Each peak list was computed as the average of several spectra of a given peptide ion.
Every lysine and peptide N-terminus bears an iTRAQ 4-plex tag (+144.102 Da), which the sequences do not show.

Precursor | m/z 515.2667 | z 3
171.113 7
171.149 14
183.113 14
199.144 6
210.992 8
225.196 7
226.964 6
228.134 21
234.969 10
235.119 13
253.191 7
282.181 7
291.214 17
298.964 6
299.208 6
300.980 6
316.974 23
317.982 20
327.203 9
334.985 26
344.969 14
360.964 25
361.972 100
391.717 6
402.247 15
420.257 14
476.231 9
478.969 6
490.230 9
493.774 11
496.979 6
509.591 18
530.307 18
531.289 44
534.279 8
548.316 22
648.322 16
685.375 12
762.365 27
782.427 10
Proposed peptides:
1) NQFNNPHQEK 99%
Mods: only the fixed ones
Theoretical neutral mass: 1542.7783 Da
Matched intensity: 38%
Cleavages seen: 7 of 9
Stretches of unproven order: N1-F3
Marked peaks:
y1: 291.214
y2: 420.257
y3: 548.316
y4: 685.375
y5: 782.427
y5^2: 391.717
b3: 534.279
b4: 648.322
b5: 762.365
y2-H2O: 402.247
y3-H2O: 530.307
y3-NH3: 531.289
b7-NH3^2: 490.230
precursor-NH3^3: 509.591

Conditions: Sample species: Plasmodium falciparum. The technique used to fragment the peptides was HCD.